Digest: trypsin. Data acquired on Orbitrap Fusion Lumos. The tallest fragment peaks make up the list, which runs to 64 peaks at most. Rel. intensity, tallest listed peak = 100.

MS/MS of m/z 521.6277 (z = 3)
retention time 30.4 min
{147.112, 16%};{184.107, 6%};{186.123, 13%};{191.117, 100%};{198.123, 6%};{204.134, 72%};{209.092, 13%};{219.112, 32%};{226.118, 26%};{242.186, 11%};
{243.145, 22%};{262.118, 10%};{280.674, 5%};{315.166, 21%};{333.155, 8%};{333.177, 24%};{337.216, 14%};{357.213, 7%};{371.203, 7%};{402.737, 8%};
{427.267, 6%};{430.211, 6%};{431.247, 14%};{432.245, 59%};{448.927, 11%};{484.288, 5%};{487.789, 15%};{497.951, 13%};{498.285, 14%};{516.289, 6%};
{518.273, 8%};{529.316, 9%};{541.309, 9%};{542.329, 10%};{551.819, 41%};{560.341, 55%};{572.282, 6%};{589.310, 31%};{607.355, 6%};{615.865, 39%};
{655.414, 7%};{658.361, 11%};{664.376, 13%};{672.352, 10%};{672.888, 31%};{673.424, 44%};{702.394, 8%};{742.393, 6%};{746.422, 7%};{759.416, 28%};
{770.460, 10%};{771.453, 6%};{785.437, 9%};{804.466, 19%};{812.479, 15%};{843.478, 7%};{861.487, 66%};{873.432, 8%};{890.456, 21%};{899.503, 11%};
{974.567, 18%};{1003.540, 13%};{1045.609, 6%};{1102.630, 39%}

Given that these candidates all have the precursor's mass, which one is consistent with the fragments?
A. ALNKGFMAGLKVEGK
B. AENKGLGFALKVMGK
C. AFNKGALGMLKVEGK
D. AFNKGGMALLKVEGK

Result: C, AFNKGALGMLKVEGK. Counting the matched b and y ions gives 14 for A, 3 for B, 27 for C and 19 for D.

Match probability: 0.99
Peak annotations:
ion	m/z
y1	147.112
y2-H2O	186.123
a2	191.117
y2	204.134
b2	219.112
internal-LK	242.186
internal-NK	243.145
internal-FN	262.118
y5 2+	280.674
y3-H2O	315.166
b3	333.155
y3	333.177
y6 2+	337.216
internal-KVE	357.213
b8-H2O 2+	371.203
y7 2+	402.737
y8 2+	431.247
y4	432.245
y13 3+	448.927
y9 2+	487.789
y14 3+	497.951
y14 3+ iso1	498.285
b5	518.273
y5-H2O	542.329
y11 2+	551.819
y5	560.341
b6-NH3	572.282
b6	589.310
y12-NH3 2+	607.355
y6-H2O	655.414
y13-NH3 2+	664.376
y13 2+	672.888
y6	673.424
b7	702.394
b8-NH3	742.393
y14 2+	746.422
b8	759.416
y7	804.466
y8-H2O	843.478
y8	861.487
b9-NH3	873.432
b9	890.456
y9	974.567
b10	1003.540
y10	1045.609
y11	1102.630